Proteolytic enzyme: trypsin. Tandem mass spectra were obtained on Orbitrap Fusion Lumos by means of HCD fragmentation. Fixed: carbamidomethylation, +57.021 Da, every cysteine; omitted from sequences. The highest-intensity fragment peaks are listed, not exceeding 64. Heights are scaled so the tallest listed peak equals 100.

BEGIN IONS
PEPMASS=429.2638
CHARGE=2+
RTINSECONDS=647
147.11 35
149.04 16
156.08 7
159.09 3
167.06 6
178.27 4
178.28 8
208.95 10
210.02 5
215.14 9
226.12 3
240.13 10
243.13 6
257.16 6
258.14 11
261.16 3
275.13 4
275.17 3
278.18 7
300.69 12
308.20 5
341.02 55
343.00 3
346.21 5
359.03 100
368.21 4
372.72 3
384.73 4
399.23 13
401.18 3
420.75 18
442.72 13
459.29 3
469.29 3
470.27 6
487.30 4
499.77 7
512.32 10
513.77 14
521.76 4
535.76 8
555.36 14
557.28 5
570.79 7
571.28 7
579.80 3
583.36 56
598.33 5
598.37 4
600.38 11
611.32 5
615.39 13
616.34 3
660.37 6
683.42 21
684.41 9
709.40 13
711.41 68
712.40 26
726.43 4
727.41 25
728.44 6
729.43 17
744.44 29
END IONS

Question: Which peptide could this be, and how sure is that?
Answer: IERLAQK
Assignment confidence: 0.99

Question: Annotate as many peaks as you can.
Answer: {"y(1)": 147.11, "y(2)": 275.17, "y(3)": 346.21, "y(4)": 459.29, "y(5)": 615.39, "y(5)++": 308.20, "y(6)": 744.44, "y(6)++": 372.72, "b(2)": 243.13, "b(3)": 399.23, "b(4)": 512.32, "b(5)": 583.36, "b(6)": 711.41, "y(2)-H2O": 257.16, "y(2)-NH3": 258.14, "y(5)-NH3": 598.37, "y(6)-H2O": 726.43, "y(6)-NH3": 727.41, "a(2)": 215.14, "a(5)": 555.36, "a(6)": 683.42, "precursor-NH3++": 420.75, "int(RLAQ)": 469.29, "int(ERLA)": 470.27}